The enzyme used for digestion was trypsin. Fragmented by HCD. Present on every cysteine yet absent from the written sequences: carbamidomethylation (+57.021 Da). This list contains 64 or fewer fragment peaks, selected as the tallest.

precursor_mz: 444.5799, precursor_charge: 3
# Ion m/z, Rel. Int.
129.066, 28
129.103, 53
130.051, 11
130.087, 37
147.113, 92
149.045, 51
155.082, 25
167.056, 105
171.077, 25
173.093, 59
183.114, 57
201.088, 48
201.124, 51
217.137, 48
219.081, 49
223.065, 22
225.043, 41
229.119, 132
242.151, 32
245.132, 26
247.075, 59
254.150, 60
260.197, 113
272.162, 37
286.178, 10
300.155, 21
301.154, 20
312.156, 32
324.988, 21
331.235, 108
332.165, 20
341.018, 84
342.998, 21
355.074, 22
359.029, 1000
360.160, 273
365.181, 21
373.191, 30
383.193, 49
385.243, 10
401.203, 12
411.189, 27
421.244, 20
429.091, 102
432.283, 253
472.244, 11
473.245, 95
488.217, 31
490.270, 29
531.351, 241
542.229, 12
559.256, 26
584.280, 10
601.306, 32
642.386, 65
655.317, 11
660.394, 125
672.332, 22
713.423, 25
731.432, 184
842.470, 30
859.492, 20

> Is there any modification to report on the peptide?
None.

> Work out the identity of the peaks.
147.113: y1+ +K, 260.197: y2+ +L, 331.235: y3+ +A, 432.283: y4+ +T, 531.351: y5+ +V, 660.394: y6+ +E, 731.432: y7+ +A, 859.492: y8+ +Q, 229.119: b2+ +ID, 360.160: b3+ +M, 473.245: b4+ +L, 601.306: b5+ +Q, 129.103: y1-H2O+, 130.087: y1-NH3+, 642.386: y6-H2O+, 713.423: y7-H2O+, 842.470: y8-NH3+, 421.244: y8-H2O++, 584.280: b5-NH3+, 655.317: b6-NH3+, 201.124: a2+, 332.165: a3+, 155.082: int(TA-H2O), 173.093: int(TA), 201.088: int(AE), 217.137: int(ML-CO), 219.081: int(DM-CO), 242.151: int(LQ), 245.132: int(ML), 247.075: int(DM), 254.150: int(VTA-H2O), 272.162: int(VTA), 286.178: int(TAL), 300.155: int(AEV), 373.191: int(MLQ), 385.243: int(VTAL), 401.203: int(AEVT), 488.217: int(DMLQ)

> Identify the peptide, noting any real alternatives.
#1 IDMLQAEVTALK (prob. 0.99)

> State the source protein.
Guanine nucleotide exchange factor for Rab-3A (RAB3IL1, Q8TBN0), residues 147 to 158.

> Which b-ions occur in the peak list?
b2, b3, b4 and b5.